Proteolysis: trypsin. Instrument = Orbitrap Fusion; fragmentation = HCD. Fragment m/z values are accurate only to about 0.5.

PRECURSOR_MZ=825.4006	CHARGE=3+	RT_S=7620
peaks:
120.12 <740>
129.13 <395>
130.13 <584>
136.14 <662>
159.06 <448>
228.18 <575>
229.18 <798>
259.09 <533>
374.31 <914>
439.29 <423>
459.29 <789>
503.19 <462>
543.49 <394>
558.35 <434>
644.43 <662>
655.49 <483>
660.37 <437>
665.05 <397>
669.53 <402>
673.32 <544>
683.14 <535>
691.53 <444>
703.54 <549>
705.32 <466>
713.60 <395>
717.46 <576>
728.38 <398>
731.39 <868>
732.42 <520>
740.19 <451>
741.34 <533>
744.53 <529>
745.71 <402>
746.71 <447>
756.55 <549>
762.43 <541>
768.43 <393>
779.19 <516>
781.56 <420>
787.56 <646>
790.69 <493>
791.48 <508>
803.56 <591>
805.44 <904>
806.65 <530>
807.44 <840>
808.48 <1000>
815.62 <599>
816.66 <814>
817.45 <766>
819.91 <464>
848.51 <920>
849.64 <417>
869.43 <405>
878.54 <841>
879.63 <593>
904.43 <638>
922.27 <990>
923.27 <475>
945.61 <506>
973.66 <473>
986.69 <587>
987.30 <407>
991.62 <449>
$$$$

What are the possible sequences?
[Gln->pyro-Glu]-QYVEEFDGNIASFIFSGKPGTGK (prob. 0.99)

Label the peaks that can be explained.
y18²⁺ (922.27), y17²⁺ (848.51), b3 (374.31), y8 (731.39), y9 (878.54), y5 (459.29), imm. F (120.12), imm. Y (136.14), y7 (644.43), y9 13C (879.63), y19²⁺ (986.69), y15²⁺ (762.43), y8 13C (732.42), b4 (503.19), y10 (991.62), y1-H2O (129.13)

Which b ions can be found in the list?
b3 and b4.

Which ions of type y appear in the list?
y5, y7, y8, y9, y10, y15, y17, y18 and y19.

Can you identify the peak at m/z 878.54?
m/z 878.54, ion y9, the last 9 residues (FSGKPGTGK), charge 1+.